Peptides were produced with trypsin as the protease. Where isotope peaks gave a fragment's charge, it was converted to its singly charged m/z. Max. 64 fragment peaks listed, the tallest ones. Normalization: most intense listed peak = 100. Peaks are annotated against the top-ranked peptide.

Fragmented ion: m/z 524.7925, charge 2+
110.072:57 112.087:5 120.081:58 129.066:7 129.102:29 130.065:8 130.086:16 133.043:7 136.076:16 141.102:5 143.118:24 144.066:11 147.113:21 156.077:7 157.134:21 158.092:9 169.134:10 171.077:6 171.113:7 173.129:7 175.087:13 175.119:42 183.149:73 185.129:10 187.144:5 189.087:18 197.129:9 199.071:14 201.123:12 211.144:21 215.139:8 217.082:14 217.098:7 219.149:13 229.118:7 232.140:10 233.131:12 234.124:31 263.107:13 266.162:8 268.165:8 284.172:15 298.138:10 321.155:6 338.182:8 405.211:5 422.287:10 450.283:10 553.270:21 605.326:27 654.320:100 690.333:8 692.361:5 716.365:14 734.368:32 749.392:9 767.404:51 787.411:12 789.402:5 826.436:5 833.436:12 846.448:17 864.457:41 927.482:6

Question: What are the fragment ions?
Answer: 112.087 imm. R-NH3; 136.076 imm. Y; 157.134 a2; 158.092 y1-NH3; 175.119 y1; 185.129 b2; 321.155 y2-NH3; 338.182 y2; 553.270 y4; 654.320 y5; 749.392 y6-H2O; 767.404 y6; 846.448 y7-H2O; 864.457 y7

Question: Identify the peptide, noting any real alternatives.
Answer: LAPLTSQYR
Reliability: confident

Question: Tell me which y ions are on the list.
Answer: y1, y2, y4, y5, y6 and y7.

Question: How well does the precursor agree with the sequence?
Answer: Theory gives m/z 524.7929; the error is then -0.8 ppm.